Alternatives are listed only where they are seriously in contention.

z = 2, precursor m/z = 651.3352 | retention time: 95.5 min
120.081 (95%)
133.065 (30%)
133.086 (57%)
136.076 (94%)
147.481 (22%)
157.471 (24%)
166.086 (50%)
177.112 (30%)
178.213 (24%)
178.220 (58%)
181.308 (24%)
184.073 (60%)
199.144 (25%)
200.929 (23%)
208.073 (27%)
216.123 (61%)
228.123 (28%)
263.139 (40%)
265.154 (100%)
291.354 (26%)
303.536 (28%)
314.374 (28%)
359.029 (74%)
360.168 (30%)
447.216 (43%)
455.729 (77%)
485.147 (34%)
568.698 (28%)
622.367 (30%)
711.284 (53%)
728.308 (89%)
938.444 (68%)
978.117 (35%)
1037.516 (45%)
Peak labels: {"120.081": "Imm-F", "136.076": "Imm-Y", "166.086": "y1+", "199.144": "internal VV", "263.139": "b2+", "265.154": "y2+", "711.284": "b6-NH3+", "728.308": "b6+", "938.444": "b8+", "1037.516": "b9+"}
Candidate peptides:
  VYFGM[+15.9949]NPIVVF [0.99]
Modified residues: oxidation on M5; Chemical formula: C64H92N12O15S; Matched intensity: 42%; Bond coverage: 5 of 10; Observed mass: 1300.656 Da

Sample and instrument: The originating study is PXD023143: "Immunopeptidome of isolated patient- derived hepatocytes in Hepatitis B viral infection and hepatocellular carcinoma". Taxon: Homo sapiens. Conditions of this sample: extract: HLA-I bound peptides (immunoprecipitation). No enzymatic digestion preceded the measurement of these peptides. Spectra were recorded on Orbitrap Fusion Lumos using HCD fragmentation.